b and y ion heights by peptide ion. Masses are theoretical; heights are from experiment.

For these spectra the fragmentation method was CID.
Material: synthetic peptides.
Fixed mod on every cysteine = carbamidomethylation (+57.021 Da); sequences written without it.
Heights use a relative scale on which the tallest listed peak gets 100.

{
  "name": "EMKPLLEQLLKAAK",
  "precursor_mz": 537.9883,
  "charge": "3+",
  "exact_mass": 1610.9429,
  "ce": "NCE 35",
  "peaks": [[147.113,0.3,"y1"],[195.096,0.4,"b3^2"],[209.145,0.4,"y4^2"],[218.150,2.4,"y2"],[261.090,1.3,"b2"],[265.687,2.9,"y5^2"],[289.187,13.8,"y3"],[300.165,0.4,"b5^2"],[322.229,7.6,"y6^2"],[386.258,43.4,"y7^2"],[389.185,0.7,"b3"],[417.282,17.0,"y4"],[421.228,1.8,"b7^2"],[450.779,12.7,"y8^2"],[485.257,1.2,"b8^2"],[486.238,1.4,"b4"],[507.321,10.1,"y9^2"],[530.366,41.7,"y5"],[563.863,5.8,"y10^2"],[598.341,1.6,"b10^2"],[599.322,1.1,"b5"],[612.390,100.0,"y11^2"],[643.450,34.2,"y6"],[662.389,1.5,"b11^2"],[676.437,21.8,"y12^2"],[697.907,1.2,"b12^2"],[712.406,1.1,"b6"],[733.426,33.5,"b13^2"],[741.957,1.6,"y13^2"],[771.509,20.1,"y7"],[841.449,4.0,"b7"],[900.551,5.9,"y8"],[969.507,0.9,"b8"],[1013.635,1.0,"y9"],[1082.591,0.3,"b9"],[1126.719,0.1,"y10"],[1195.676,0.7,"b10"]]
}

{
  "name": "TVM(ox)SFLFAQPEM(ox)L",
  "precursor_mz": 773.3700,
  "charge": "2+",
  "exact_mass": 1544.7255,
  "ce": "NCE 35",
  "peaks": [[279.137,3.6,"y2"],[348.159,3.0,"b3"],[408.180,1.7,"y3"],[435.191,1.4,"b4"],[505.233,100.0,"y4"],[582.259,4.1,"b5"],[633.291,41.0,"y5"],[695.343,32.0,"b6"],[704.328,30.7,"y6"],[842.412,23.7,"b7"],[851.397,51.9,"y7"],[913.449,35.6,"b8"],[964.481,12.2,"y8"],[1041.507,89.6,"b9"],[1111.549,3.2,"y9"],[1138.560,0.3,"b10"],[1198.581,2.8,"y10"],[1267.603,2.9,"b11"],[1345.617,0.3,"y11"],[1414.638,0.4,"b12"]]
}

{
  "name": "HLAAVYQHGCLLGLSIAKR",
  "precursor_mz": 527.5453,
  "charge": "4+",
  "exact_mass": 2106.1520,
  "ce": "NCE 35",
  "peaks": [[152.111,0.2,"y2^2"],[175.119,8.2,"y1"],[192.127,0.2,"y5^3"],[197.116,1.3,"b4^2"],[244.171,4.4,"y4^2"],[251.150,27.8,"b2"],[286.524,2.6,"y8^3"],[287.687,20.2,"y5^2"],[303.214,4.0,"y2"],[307.496,0.6,"b8^3"],[322.187,2.3,"b3"],[324.218,0.5,"y9^3"],[326.503,2.0,"b9^3"],[328.182,3.2,"b6^2"],[344.229,4.8,"y6^2"],[372.740,12.2,"y7^2"],[374.251,31.0,"y3"],[377.562,2.3,"y10^3"],[392.211,2.5,"b7^2"],[393.224,4.8,"b4"],[396.569,3.4,"y11^3"],[417.541,5.5,"b11^3"],[429.282,5.9,"y8^2"],[442.255,16.0,"y12^3"],[455.236,4.2,"b12^3"],[460.741,12.4,"b8^2"],[474.243,4.6,"b13^3"],[485.824,2.5,"y9^2"],[487.335,20.8,"y4"],[489.251,14.0,"b9^2"],[492.293,20.9,"b5"],[539.296,7.3,"y14^3"],[540.949,4.3,"b15^3"],[565.839,17.5,"y10^2"],[569.267,18.0,"b10^2"],[572.319,2.5,"y15^3"],[574.367,37.9,"y5"],[594.350,16.2,"y11^2"],[595.998,17.4,"y16^3"],[602.322,3.3,"b17^3"],[619.677,100.0,"y17^3"],[625.809,43.5,"b11^2"],[655.356,10.5,"b6"],[657.372,37.2,"y18^3"],[662.880,38.2,"y12^2"],[682.351,15.6,"b12^2"],[687.451,5.8,"y6"],[710.861,71.3,"b13^2"],[726.909,7.9,"y13^2"],[744.473,18.6,"y7"],[767.403,14.1,"b14^2"],[783.415,25.1,"b7"],[808.440,10.9,"y14^2"],[810.919,4.0,"b15^2"],[857.557,5.4,"y8"],[857.975,5.4,"y15^2"],[893.493,3.0,"y16^2"],[902.980,1.0,"b17^2"],[920.474,0.7,"b8"],[970.641,0.6,"y9"],[977.495,0.1,"b9"],[1130.671,0.4,"y10"],[1137.526,0.1,"b10"],[1187.693,0.3,"y11"],[1363.694,0.1,"b12"]]
}

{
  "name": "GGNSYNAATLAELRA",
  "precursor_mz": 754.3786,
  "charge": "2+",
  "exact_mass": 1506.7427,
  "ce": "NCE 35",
  "peaks": [[229.093,1.4,"b3"],[246.156,5.9,"y2"],[316.125,3.0,"b4"],[359.240,19.7,"y3"],[387.229,0.4,"y7^2"],[458.267,0.8,"y9^2"],[479.188,5.0,"b5"],[488.283,45.0,"y4"],[515.288,0.6,"y10^2"],[559.320,56.0,"y5"],[593.231,5.7,"b6"],[640.336,1.3,"y12^2"],[664.269,8.1,"b7"],[672.404,29.7,"y6"],[697.357,7.9,"y13^2"],[709.855,100.0,"b14^2"],[735.306,9.1,"b8"],[773.452,50.0,"y7"],[836.353,7.2,"b9"],[844.489,48.2,"y8"],[915.526,33.2,"y9"],[949.437,14.2,"b10"],[1020.474,13.8,"b11"],[1029.569,43.7,"y10"],[1149.517,9.9,"b12"],[1192.632,13.7,"y11"],[1262.601,10.8,"b13"],[1279.664,4.7,"y12"],[1393.707,0.1,"y13"],[1450.729,0.1,"y14"]]
}

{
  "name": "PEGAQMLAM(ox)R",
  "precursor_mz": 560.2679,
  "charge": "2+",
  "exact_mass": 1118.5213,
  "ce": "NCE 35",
  "peaks": [[175.119,3.3,"y1"],[227.103,50.0,"b2"],[284.124,12.1,"b3"],[319.162,0.3,"y5^2"],[322.154,9.3,"y2"],[355.161,18.0,"b4"],[383.191,1.4,"y6^2"],[393.191,25.0,"y3"],[418.710,0.5,"y7^2"],[447.220,5.9,"y8^2"],[483.220,13.7,"b5"],[506.276,28.0,"y4"],[614.260,11.3,"b6"],[637.316,30.4,"y5"],[727.344,10.3,"b7"],[765.375,33.4,"y6"],[798.381,7.9,"b8"],[836.412,8.0,"y7"],[893.433,100.0,"y8"],[945.417,4.2,"b9"],[1022.476,13.8,"y9"]]
}

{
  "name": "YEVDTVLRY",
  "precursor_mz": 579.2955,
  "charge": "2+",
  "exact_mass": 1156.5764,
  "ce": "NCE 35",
  "peaks": [[182.081,4.6,"y1"],[293.113,73.8,"b2"],[326.195,0.2,"y5^2"],[338.182,20.2,"y2"],[383.708,0.1,"y6^2"],[392.182,15.4,"b3"],[433.243,1.6,"y7^2"],[451.266,30.6,"y3"],[488.759,58.6,"b8^2"],[507.209,10.5,"b4"],[550.335,15.6,"y4"],[608.256,5.8,"b5"],[651.382,17.5,"y5"],[707.325,9.9,"b6"],[766.409,50.0,"y6"],[820.409,7.6,"b7"],[865.478,100.0,"y7"],[976.510,18.5,"b8"],[994.520,3.2,"y8"]]
}

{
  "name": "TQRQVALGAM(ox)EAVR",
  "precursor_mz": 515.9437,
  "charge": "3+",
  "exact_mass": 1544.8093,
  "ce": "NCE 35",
  "peaks": [[173.116,1.5,"y3^2"],[175.119,14.1,"y1"],[193.611,0.2,"b3^2"],[230.114,8.5,"b2"],[237.637,0.6,"y4^2"],[274.187,19.1,"y2"],[307.174,8.9,"b5^2"],[311.155,20.7,"y5^2"],[342.693,20.6,"b6^2"],[345.224,18.0,"y3"],[346.673,14.1,"y6^2"],[375.184,45.0,"y7^2"],[386.215,19.9,"b3"],[399.235,70.0,"b7^2"],[427.746,21.3,"b8^2"],[431.726,44.9,"y8^2"],[463.264,48.9,"b9^2"],[467.245,15.8,"y9^2"],[474.267,34.2,"y4"],[514.273,0.1,"b4"],[516.779,0.2,"y10^2"],[536.782,18.7,"b10^2"],[580.808,9.4,"y11^2"],[601.303,40.2,"b11^2"],[613.342,16.2,"b5"],[621.302,47.4,"y5"],[636.822,34.0,"b12^2"],[658.859,18.4,"y12^2"],[684.379,38.5,"b6"],[686.356,54.1,"b13^2"],[692.340,26.8,"y6"],[722.888,2.2,"y13^2"],[749.361,100.0,"y7"],[797.463,32.9,"b7"],[854.484,7.4,"b8"],[862.445,29.1,"y8"],[925.521,5.2,"b9"],[933.482,6.7,"y9"],[1032.551,0.1,"y10"],[1072.557,0.6,"b10"],[1160.609,0.1,"y11"],[1272.636,0.3,"b12"]]
}

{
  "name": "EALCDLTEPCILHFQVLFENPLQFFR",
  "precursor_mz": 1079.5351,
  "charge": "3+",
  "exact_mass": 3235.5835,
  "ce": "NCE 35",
  "peaks": [[314.171,0.4,"b3"],[322.187,0.4,"y2"],[404.229,0.1,"y6^2"],[461.251,1.1,"y7^2"],[469.256,3.8,"y3"],[474.202,1.1,"b4"],[589.229,2.0,"b5"],[597.314,3.3,"y4"],[599.306,0.5,"y9^2"],[702.313,2.9,"b6"],[705.382,0.3,"y11^2"],[710.398,1.5,"y5"],[769.412,1.6,"y12^2"],[803.360,3.1,"b7"],[807.451,8.5,"y6"],[850.395,1.3,"b14^2"],[911.475,5.1,"y14^2"],[914.424,8.8,"b15^2"],[921.494,11.3,"y7"],[932.403,9.2,"b8"],[963.958,2.7,"b16^2"],[968.017,4.3,"y15^2"],[1020.500,5.8,"b17^2"],[1024.559,2.2,"y16^2"],[1029.456,1.5,"b9"],[1050.537,9.3,"y8"],[1094.034,0.8,"b18^2"],[1104.575,1.4,"y17^2"],[1153.101,100.0,"y18^2"],[1158.556,1.3,"b19^2"],[1189.486,0.6,"b10"],[1197.605,12.0,"y9"],[1215.577,5.2,"b20^2"],[1217.622,22.7,"y19^2"],[1268.146,40.5,"y20^2"],[1302.570,2.0,"b11"],[1310.689,7.7,"y10"],[1320.646,1.6,"b22^2"],[1324.688,11.6,"y21^2"],[1382.202,17.8,"y22^2"],[1384.675,5.4,"b23^2"],[1409.758,2.7,"y11"],[1415.655,1.5,"b12"],[1458.209,0.6,"b24^2"],[1518.759,1.7,"y24^2"],[1531.743,2.5,"b25^2"],[1537.816,2.3,"y12"],[1552.713,0.5,"b13"],[1684.885,0.8,"y13"],[1699.782,0.8,"b14"],[1821.943,0.4,"y14"],[1926.909,0.1,"b16"],[1935.028,0.4,"y15"]]
}

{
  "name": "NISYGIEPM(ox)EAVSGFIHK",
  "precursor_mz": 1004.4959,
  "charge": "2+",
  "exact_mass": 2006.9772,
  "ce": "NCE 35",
  "peaks": [[315.166,0.6,"b3"],[397.256,3.1,"y3"],[478.230,1.0,"b4"],[494.267,0.6,"y9^2"],[535.251,2.7,"b5"],[544.324,2.3,"y4"],[601.346,6.1,"y5"],[616.311,5.3,"y11^2"],[648.335,10.4,"b6"],[680.832,2.8,"y12^2"],[688.378,23.3,"y6"],[737.374,0.4,"y13^2"],[777.378,17.2,"b7"],[787.446,7.5,"y7"],[847.416,16.1,"y15^2"],[858.483,12.6,"y8"],[874.430,0.7,"b8"],[947.474,6.0,"y17^2"],[987.526,10.5,"y9"],[1134.561,1.7,"y10"],[1150.509,2.8,"b10"],[1221.546,3.8,"b11"],[1231.614,100.0,"y11"],[1320.614,8.7,"b12"],[1360.657,43.1,"y12"],[1407.646,1.9,"b13"],[1464.667,0.2,"b14"],[1473.741,7.7,"y13"],[1530.762,22.8,"y14"],[1611.736,3.3,"b15"],[1693.825,3.5,"y15"],[1724.820,2.5,"b16"],[1780.857,3.5,"y16"],[1861.879,1.2,"b17"]]
}

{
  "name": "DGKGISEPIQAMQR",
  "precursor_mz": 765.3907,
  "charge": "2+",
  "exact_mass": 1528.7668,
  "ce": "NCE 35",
  "peaks": [[301.151,5.1,"b3"],[303.178,1.9,"y2"],[344.169,3.2,"b7^2"],[358.172,8.9,"b4"],[422.229,0.8,"y7^2"],[434.218,2.8,"y3"],[449.237,2.4,"b9^2"],[471.256,31.2,"b5"],[486.750,0.6,"y8^2"],[505.255,12.6,"y4"],[513.267,2.5,"b10^2"],[530.266,2.7,"y9^2"],[548.785,1.3,"b11^2"],[558.288,10.5,"b6"],[614.306,2.5,"b12^2"],[615.319,4.7,"y11^2"],[633.314,15.5,"y5"],[678.335,6.1,"b13^2"],[679.366,14.3,"y12^2"],[687.331,29.3,"b7"],[707.877,60.4,"y13^2"],[746.398,11.6,"y6"],[784.384,0.5,"b8"],[843.451,100.0,"y7"],[897.468,6.9,"b9"],[972.493,30.2,"y8"],[1025.526,6.1,"b10"],[1059.525,94.6,"y9"],[1096.563,2.3,"b11"],[1172.609,10.9,"y10"],[1227.604,3.3,"b12"],[1229.631,40.6,"y11"],[1355.662,11.2,"b13"],[1357.726,0.5,"y12"]]
}

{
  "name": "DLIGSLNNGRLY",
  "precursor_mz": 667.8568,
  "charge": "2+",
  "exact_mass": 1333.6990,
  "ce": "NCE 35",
  "peaks": [[229.118,22.6,"b2"],[295.165,18.7,"y2"],[342.202,21.2,"b3"],[368.690,1.1,"y6^2"],[399.224,10.0,"b4"],[425.233,1.8,"y7^2"],[451.266,20.3,"y3"],[486.256,37.2,"b5"],[508.288,16.0,"y4"],[520.778,37.0,"b10^2"],[577.320,100.0,"b11^2"],[599.340,21.5,"b6"],[622.331,12.1,"y5"],[713.383,14.1,"b7"],[736.374,19.7,"y6"],[827.426,3.1,"b8"],[849.458,16.7,"y7"],[884.447,1.0,"b9"],[936.490,7.6,"y8"],[993.511,34.5,"y9"],[1040.548,22.7,"b10"],[1106.595,3.4,"y10"],[1153.632,10.9,"b11"]]
}

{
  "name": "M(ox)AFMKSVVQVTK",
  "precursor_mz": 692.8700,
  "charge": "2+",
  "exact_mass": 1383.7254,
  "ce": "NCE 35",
  "peaks": [[219.080,14.1,"b2"],[248.160,19.4,"y2"],[347.229,15.1,"y3"],[366.148,50.4,"b3"],[406.196,0.8,"b7^2"],[444.779,4.0,"y8^2"],[455.730,3.4,"b8^2"],[475.287,23.8,"y4"],[497.189,22.5,"b4"],[510.300,14.2,"y9^2"],[519.759,11.3,"b9^2"],[569.293,10.3,"b10^2"],[574.356,25.2,"y5"],[583.834,58.8,"y10^2"],[619.817,20.8,"b11^2"],[625.284,14.2,"b5"],[673.424,20.3,"y6"],[712.316,6.9,"b6"],[760.456,100.0,"y7"],[811.384,11.0,"b7"],[888.551,62.9,"y8"],[910.453,24.2,"b8"],[1019.592,48.3,"y9"],[1038.511,15.0,"b9"],[1137.579,27.1,"b10"],[1166.660,14.6,"y10"],[1237.697,4.9,"y11"],[1238.627,16.1,"b11"]]
}

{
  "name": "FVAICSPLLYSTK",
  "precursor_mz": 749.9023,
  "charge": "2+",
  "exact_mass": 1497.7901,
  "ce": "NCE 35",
  "peaks": [[247.144,11.8,"b2"],[248.160,2.0,"y2"],[318.181,19.9,"b3"],[335.193,10.6,"y3"],[411.242,0.2,"y7^2"],[431.265,12.1,"b4"],[498.256,12.5,"y4"],[534.773,10.2,"y9^2"],[591.296,18.5,"b5"],[591.315,18.5,"y10^2"],[611.340,4.1,"y5"],[626.834,28.0,"y11^2"],[676.368,2.6,"y12^2"],[678.328,5.4,"b6"],[724.424,1.8,"y6"],[775.381,0.3,"b7"],[821.477,20.5,"y7"],[888.465,2.8,"b8"],[908.509,45.2,"y8"],[1001.549,7.1,"b9"],[1068.539,100.0,"y9"],[1164.612,12.4,"b10"],[1181.623,23.2,"y10"],[1251.644,1.7,"b11"],[1252.661,37.9,"y11"],[1351.729,0.1,"y12"],[1352.692,1.0,"b12"]]
}

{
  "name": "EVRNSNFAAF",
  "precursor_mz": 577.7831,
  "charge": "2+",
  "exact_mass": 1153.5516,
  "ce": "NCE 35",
  "peaks": [[166.086,3.8,"y1"],[229.118,1.0,"b2"],[237.123,13.0,"y2"],[308.160,3.0,"y3"],[385.219,2.1,"b3"],[424.206,2.1,"b7^2"],[455.229,5.1,"y4"],[459.725,13.3,"b8^2"],[495.244,100.0,"b9^2"],[499.262,0.8,"b4"],[513.262,0.9,"y9^2"],[586.294,0.8,"b5"],[656.304,0.5,"y6"],[700.337,4.5,"b6"],[770.347,1.3,"y7"],[847.406,8.7,"b7"],[918.443,23.0,"b8"],[926.448,1.5,"y8"],[989.480,14.4,"b9"],[1025.516,4.7,"y9"]]
}